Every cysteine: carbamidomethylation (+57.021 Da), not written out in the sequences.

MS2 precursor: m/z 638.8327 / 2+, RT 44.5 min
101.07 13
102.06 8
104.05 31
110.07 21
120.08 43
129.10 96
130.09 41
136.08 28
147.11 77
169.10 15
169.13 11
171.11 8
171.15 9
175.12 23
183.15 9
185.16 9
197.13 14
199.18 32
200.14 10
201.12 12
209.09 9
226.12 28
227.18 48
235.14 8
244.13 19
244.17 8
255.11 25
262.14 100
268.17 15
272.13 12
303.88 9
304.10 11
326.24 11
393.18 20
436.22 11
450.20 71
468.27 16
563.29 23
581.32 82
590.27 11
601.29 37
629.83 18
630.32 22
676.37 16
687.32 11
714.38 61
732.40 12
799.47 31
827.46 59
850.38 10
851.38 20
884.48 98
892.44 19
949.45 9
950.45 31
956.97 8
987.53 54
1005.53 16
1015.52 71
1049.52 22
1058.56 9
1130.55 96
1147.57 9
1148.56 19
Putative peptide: DRISELLGMDK, 99%
Mods: none | Precursor mass error: +1.2 ppm | Share of listed intensity explained: 73% | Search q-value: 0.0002 | Species: Homo sapiens
Fragment assignments: 262.14 y2, 884.48 b8, 129.10 y1-H2O, 1130.55 b10, 581.32 y10++, 147.11 y1, 1015.52 b9, 450.20 y4, 714.38 b6, 827.46 b7, 987.53 a9, 227.18 LL internal, 130.09 y1-NH3, 601.29 b5, 199.18 LL-CO internal, 104.05 immonium M, 799.47 a7, 255.11 b2-NH3, 563.29 y5, 630.32 precursor-NH3++, 393.18 y3, 892.44 y8, 244.13 y2-H2O, 629.83 precursor-H2O++, 676.37 y6, 1005.53 y9, 272.13 b2, 201.12 IS internal, 304.10 GMD internal, 102.06 immonium E, 171.11 LG internal

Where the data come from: Sample species: Homo sapiens. The sample: material: right atrium biopsy; clinical group: mitral valve regurgitation; fraction: 7. Proteins were proteolysed with trypsin. Fragment spectra were generated by HCD and measured on Q Exactive.